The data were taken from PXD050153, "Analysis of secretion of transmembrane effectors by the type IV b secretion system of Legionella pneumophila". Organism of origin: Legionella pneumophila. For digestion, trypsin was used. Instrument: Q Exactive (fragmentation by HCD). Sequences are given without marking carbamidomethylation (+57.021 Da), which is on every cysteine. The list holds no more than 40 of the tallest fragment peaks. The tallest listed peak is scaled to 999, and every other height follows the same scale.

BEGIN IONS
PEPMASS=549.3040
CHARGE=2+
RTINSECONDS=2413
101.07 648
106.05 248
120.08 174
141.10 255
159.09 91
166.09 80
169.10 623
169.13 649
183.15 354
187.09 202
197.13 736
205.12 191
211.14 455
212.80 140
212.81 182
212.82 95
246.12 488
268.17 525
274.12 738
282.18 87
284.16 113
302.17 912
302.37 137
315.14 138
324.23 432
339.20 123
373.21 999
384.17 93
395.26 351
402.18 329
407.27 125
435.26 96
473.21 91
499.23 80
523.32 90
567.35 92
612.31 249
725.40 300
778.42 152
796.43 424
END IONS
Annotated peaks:
mz,ion
373.21,y4
302.17,y3
274.12,b2
197.13,internal-PV
169.13,internal-PV-CO
101.07,imm. Q
169.10,internal-AP
268.17,internal-APV
246.12,a2
211.14,internal-PI
324.23,internal-PII
796.43,b7
183.15,internal-PI-CO
395.26,internal-PIIA
402.18,b3
725.40,b6
141.10,internal-AP-CO
612.31,b5
106.05,y1
205.12,y2
778.42,b7-H2O
315.14,internal-WQ
339.20,internal-QPI
284.16,y3-H2O
384.17,b3-H2O
159.09,imm. W
282.18,internal-IAP
499.23,b4
Plausible peptides:
1. SWQPIIAPVS (prob. 99%)
Formula: C52H80N12O14
Precursor mass error: +1.6 ppm
Bond coverage: 8 of 9
Taxon: Legionella pneumophila
Precursor neutral mass: 1096.593 Da